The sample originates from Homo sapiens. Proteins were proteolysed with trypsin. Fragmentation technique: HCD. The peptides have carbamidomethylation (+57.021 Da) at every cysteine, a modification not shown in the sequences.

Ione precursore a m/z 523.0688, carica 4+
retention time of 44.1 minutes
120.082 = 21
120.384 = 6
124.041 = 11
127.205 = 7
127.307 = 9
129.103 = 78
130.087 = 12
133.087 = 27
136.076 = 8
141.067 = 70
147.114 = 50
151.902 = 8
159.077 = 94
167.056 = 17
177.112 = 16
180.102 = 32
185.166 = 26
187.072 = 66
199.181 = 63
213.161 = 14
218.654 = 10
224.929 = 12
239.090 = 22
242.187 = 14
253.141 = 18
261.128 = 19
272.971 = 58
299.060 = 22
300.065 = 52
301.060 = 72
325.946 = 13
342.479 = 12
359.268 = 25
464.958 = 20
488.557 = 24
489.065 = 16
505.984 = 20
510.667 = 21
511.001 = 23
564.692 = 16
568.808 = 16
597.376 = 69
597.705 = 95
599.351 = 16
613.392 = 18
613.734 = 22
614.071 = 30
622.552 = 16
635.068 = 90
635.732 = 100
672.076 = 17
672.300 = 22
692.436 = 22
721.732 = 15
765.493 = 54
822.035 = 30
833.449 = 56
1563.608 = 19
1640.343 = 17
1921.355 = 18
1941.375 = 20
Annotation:
mz,ion
147.114,y(1)
359.268,y(3)
765.493,y(13)^2
510.667,y(13)^3
822.035,y(14)^2
597.376,y(15)^3
635.068,y(16)^3
187.072,b(2)
129.103,y(1)-H2O
130.087,y(1)-NH3
242.187,y(2)-H2O
159.077,a(2)
120.082,immonium F
511.001,y(13)^3 isotope
597.705,y(15)^3 isotope
Suggested sequence: GELM[Oxidation]IGFKKQLKLIDVLK, probability 0.90
Mods: oxidation on M4 | Theoretical neutral mass: 2088.2381 Da | Mass error: +3.8 ppm | Bond coverage: 6 of 17 | Protein match: Testis-expressed protein 9 (TEX9, Q8N6V9) | Position in protein: 346-363 | Neutral mass: 2088.246 Da | Order not fixed by the main ion series: G1-E2, G6-D15, V16-L17